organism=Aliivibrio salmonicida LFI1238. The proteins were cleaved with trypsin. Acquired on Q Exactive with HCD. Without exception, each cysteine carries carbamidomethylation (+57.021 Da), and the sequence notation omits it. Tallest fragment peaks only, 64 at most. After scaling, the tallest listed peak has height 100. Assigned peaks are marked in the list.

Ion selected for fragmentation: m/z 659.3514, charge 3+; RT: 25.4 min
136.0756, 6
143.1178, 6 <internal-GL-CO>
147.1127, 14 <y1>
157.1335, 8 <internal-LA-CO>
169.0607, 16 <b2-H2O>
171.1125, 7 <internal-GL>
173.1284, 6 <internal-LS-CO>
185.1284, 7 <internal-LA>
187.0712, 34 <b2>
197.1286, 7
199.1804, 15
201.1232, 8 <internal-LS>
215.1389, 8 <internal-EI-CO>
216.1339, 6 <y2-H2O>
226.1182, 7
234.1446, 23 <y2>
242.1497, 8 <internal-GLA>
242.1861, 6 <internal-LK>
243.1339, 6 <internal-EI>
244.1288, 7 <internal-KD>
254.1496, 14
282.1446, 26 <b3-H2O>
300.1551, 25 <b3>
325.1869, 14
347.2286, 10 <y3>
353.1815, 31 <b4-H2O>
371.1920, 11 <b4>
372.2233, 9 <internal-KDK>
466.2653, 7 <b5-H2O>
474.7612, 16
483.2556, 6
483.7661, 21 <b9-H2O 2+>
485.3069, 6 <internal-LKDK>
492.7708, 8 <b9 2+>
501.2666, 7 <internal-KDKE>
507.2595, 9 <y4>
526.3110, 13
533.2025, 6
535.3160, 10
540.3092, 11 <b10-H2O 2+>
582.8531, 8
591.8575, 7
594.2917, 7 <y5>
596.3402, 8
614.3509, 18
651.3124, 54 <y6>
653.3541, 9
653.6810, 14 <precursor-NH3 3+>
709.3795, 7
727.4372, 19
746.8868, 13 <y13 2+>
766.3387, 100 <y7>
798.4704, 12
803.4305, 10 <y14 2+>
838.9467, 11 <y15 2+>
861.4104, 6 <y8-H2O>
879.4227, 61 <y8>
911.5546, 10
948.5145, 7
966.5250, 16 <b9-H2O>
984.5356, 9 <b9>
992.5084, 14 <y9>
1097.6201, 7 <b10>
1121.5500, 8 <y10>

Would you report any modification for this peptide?
None to report.

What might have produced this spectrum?
EGLALKDKEIIDGSCLSK, confident

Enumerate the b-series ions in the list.
b2, b3, b4, b9 and b10.

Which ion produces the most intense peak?
Ion: y7. m/z: 766.3387. Corresponds to the last 7 residues (DGSCLSK), charge 1+.

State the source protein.
Isocitrate dehydrogenase [NADP] (icd, B6EIM0), residues 214 to 231.